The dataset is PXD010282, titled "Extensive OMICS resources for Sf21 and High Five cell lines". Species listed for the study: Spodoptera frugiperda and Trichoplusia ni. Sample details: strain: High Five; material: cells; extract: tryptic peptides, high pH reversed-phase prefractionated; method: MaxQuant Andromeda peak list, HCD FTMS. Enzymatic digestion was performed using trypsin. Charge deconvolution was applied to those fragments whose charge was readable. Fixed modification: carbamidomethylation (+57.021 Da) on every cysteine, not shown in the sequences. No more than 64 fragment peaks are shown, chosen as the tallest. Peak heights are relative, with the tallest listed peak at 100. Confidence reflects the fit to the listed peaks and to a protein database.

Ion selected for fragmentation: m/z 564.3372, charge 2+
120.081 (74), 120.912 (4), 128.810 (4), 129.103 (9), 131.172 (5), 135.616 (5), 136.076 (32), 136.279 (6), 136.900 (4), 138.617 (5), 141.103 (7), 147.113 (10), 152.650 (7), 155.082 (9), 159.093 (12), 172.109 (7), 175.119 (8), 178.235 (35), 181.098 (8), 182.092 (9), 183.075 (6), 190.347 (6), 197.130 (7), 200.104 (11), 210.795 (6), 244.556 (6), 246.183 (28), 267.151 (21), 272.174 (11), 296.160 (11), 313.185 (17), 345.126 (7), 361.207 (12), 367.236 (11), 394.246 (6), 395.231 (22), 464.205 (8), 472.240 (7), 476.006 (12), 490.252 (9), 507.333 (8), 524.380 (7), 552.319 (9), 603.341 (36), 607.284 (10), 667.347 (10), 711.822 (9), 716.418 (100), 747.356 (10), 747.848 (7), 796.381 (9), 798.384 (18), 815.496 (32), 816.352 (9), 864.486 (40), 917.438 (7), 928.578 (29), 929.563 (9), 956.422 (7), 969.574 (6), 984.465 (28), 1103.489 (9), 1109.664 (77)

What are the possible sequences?
QALVLLEDVK, probability 99%

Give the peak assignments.
129.103: y(1)-H2O+
147.113: y(1)+
172.109: a(2)+
182.092: b(2)-H2O+
183.075: b(2)-NH3+
200.104: b(2)+
246.183: y(2)+
296.160: b(3)-NH3+
313.185: b(3)+
361.207: y(3)+
394.246: b(4)-H2O+
395.231: b(4)-NH3+
472.240: y(4)-H2O+
490.252: y(4)+
507.333: b(5)-H2O+
603.341: y(5)+
716.418: y(6)+
815.496: y(7)+
864.486: b(8)-H2O+
928.578: y(8)+